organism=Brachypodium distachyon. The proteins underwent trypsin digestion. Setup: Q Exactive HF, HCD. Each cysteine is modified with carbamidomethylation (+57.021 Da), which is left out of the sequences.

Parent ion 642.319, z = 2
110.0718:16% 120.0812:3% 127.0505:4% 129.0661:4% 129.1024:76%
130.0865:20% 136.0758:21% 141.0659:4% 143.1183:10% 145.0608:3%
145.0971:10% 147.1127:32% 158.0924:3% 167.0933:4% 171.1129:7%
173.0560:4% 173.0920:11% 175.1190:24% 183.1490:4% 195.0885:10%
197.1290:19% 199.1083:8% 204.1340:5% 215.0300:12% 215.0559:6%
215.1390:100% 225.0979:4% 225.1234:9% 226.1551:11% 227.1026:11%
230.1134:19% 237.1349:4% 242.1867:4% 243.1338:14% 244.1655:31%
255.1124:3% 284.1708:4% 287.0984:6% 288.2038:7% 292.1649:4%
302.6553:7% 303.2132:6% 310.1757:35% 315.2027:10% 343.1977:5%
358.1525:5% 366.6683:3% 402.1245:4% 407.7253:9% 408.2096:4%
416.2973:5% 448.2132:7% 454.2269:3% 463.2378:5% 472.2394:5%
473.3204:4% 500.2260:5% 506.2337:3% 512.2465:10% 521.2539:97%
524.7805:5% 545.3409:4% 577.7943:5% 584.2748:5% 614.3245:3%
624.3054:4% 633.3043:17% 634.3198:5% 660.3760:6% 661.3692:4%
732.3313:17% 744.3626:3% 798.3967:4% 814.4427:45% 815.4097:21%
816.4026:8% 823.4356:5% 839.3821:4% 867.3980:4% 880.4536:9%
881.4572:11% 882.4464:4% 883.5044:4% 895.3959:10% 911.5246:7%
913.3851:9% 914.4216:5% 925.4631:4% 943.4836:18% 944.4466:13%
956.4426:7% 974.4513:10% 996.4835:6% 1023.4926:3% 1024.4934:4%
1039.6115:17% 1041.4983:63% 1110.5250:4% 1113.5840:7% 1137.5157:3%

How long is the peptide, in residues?
Peptide length = 10 residues.

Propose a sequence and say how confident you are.
ELPEGRYEYK (very high)

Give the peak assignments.
ion	m/z
y1-H2O	129.10
y1-NH3	130.09
Imm-Y	136.08
y1	147.11
internal PE-CO	199.11
a2	215.14
b2-H2O	225.12
internal PE	227.10
b2	243.13
y2-H2O	292.16
y2	310.18
y6 2+	408.21
internal EGRY	506.23
y8-H2O 2+	512.25
y8 2+	521.25
y9 2+	577.79
y4-H2O	584.27
internal PEGRYE	732.33
y6	815.41
y7	944.45
b8-H2O	956.44
b8	974.45
y8-H2O	1023.49
y8-H2O isotope	1024.49
y8	1041.50
b9	1137.52

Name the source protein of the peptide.
Dual specificity protein phosphatase 4 (LOC100835154, I1HAQ8), residues 288 to 297.

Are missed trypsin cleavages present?
The enzyme failed to cut after R6, giving a count of 1.

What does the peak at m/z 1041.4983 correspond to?
At m/z 1041.4983: y8, corresponding to the last 8 residues (PEGRYEYK), charge 1+.